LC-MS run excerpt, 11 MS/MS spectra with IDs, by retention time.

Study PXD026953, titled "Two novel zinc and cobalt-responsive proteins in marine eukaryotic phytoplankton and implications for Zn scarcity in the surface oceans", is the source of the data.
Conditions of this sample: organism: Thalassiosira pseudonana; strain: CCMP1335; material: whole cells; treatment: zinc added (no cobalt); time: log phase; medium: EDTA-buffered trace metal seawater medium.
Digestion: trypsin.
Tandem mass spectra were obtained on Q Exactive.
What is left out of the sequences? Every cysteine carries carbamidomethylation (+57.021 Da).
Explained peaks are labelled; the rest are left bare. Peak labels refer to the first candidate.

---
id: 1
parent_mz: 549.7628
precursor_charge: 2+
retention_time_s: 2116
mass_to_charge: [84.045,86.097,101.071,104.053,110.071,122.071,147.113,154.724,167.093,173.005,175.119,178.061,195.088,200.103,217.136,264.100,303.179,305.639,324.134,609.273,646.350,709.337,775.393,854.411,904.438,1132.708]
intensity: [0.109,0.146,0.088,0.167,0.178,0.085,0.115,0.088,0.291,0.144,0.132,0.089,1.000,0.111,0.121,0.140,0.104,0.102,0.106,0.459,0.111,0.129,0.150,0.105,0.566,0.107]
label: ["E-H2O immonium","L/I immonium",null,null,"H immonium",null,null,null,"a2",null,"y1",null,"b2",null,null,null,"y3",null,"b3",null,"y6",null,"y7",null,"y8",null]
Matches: {"GHEETIEAGR": "99%"}
Calculated monoisotopic mass: 1097.5102 Da

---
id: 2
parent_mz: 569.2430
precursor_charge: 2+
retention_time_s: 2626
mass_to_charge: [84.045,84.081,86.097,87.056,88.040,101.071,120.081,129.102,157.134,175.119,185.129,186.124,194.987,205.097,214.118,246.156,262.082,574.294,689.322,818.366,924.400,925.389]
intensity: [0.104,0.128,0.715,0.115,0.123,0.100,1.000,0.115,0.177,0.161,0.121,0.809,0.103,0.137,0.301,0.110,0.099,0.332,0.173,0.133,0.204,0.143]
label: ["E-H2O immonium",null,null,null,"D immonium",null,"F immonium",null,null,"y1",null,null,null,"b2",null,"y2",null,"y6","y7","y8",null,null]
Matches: {"FGDEDGAAEAR": "99%"}
Calculated monoisotopic mass: 1136.4734 Da

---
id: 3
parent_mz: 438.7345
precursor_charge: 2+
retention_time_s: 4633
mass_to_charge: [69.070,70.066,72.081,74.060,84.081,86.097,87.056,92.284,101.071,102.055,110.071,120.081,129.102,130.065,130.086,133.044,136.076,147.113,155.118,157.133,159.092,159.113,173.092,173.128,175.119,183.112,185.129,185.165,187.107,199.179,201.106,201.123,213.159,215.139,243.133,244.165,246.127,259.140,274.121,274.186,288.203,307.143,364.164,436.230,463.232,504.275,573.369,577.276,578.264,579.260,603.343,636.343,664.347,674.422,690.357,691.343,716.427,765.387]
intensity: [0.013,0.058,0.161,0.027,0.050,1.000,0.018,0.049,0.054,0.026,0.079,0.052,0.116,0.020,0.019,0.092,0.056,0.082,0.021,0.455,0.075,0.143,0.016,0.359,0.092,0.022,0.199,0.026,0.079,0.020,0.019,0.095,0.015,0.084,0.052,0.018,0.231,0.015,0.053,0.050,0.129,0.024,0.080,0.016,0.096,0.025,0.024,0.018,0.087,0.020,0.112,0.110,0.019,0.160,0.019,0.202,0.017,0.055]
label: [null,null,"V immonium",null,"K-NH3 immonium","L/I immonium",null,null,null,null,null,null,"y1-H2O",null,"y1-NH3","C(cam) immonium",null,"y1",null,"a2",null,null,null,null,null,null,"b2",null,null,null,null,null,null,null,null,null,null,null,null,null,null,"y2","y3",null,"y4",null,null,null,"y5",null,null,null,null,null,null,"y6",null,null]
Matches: {"ALLDVGCK isolated at M+1": "85%", "CIVTDLR": "10%"}
The evidence is split between these peptides.
Calculated monoisotopic mass: 874.4582 Da

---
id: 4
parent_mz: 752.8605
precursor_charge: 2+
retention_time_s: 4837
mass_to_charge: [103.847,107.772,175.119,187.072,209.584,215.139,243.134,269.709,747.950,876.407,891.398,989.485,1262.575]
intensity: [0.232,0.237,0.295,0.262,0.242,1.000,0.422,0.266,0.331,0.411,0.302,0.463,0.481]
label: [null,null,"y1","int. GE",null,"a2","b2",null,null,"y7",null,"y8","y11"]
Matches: {"LESGELTNEEIDR": "90%"}
Calculated monoisotopic mass: 1503.7053 Da

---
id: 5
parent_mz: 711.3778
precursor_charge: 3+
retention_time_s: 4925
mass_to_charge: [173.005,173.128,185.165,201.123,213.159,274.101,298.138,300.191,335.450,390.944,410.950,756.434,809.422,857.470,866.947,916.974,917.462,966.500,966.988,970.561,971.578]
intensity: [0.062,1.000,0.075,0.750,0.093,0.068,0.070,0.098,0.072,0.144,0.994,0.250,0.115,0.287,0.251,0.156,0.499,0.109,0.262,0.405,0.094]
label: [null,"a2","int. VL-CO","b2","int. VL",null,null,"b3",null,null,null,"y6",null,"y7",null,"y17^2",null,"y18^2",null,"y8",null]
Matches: {"TVVTDSSGNTTVLTPEQVKR": "90%"}
Calculated monoisotopic mass: 2131.1121 Da

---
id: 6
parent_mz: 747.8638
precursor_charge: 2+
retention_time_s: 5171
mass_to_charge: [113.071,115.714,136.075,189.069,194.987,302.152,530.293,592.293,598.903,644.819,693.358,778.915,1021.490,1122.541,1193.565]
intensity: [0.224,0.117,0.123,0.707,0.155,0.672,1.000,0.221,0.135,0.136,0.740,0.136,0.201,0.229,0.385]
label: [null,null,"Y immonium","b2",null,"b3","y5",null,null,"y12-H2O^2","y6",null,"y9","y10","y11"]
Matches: {"GMIATDNVYPNTAK": "90%"}
Calculated monoisotopic mass: 1493.7184 Da

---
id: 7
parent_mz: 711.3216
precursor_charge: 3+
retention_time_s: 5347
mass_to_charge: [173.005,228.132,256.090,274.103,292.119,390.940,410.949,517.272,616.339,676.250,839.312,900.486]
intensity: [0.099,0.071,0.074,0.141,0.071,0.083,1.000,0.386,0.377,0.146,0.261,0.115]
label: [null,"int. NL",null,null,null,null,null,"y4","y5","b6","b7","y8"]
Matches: {"YCSHGAYYTEGNLVNQQK": "90%"}
Calculated monoisotopic mass: 2130.9429 Da

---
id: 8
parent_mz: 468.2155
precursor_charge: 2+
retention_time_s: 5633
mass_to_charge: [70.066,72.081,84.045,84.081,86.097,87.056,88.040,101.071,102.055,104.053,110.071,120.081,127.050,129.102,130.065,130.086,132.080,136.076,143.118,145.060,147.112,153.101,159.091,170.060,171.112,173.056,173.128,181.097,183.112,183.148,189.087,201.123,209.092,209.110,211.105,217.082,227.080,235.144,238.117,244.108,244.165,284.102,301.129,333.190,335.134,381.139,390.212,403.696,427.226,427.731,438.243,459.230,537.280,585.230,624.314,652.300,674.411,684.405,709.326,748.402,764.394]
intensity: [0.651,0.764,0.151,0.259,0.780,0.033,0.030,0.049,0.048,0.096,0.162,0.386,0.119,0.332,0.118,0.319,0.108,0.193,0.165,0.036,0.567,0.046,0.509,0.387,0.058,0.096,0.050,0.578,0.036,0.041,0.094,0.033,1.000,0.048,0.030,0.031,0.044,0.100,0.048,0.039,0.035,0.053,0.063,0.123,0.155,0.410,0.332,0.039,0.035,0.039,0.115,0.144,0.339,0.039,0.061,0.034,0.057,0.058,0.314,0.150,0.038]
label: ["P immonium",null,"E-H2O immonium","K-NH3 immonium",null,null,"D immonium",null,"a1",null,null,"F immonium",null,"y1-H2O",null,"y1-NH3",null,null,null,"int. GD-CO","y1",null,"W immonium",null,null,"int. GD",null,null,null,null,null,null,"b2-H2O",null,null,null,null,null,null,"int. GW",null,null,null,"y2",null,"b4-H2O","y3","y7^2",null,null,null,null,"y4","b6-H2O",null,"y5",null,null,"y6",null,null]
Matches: {"EPGDFGWK": "99%"}
Calculated monoisotopic mass: 934.4185 Da

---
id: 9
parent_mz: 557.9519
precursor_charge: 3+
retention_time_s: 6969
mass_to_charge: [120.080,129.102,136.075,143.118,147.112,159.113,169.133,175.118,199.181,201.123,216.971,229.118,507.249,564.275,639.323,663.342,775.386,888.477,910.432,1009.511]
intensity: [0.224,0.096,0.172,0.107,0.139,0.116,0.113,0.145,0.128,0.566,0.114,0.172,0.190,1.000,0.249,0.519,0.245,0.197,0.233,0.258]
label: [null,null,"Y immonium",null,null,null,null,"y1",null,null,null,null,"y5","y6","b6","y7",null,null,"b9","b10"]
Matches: {"GHPLAYVGDVVGTGSSR": "90%"}
Calculated monoisotopic mass: 1670.8376 Da

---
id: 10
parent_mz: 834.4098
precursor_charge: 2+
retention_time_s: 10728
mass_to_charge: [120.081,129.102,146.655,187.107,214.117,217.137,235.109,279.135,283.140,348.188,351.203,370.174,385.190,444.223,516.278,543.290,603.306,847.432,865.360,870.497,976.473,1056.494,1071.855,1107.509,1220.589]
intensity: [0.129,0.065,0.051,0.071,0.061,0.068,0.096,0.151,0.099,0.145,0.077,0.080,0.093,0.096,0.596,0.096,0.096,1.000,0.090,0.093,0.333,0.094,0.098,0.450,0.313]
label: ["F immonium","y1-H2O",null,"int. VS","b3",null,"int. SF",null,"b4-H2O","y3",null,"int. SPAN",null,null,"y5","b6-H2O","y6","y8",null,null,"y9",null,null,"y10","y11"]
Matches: {"GGVSFLMEPFSPANSK": "99%"}
Calculated monoisotopic mass: 1666.8025 Da

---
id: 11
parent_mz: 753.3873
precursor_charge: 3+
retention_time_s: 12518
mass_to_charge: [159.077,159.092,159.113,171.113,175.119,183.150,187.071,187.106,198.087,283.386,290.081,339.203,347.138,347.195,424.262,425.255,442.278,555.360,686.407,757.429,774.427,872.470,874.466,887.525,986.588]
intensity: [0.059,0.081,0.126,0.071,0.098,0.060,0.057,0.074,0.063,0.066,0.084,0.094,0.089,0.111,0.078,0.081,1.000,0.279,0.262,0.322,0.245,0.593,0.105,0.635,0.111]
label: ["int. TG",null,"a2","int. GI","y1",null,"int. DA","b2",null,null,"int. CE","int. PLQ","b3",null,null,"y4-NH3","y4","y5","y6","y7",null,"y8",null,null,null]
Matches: {"SVCEPLQTGITSIDAMIPIGR": "90%"}
Calculated monoisotopic mass: 2257.1446 Da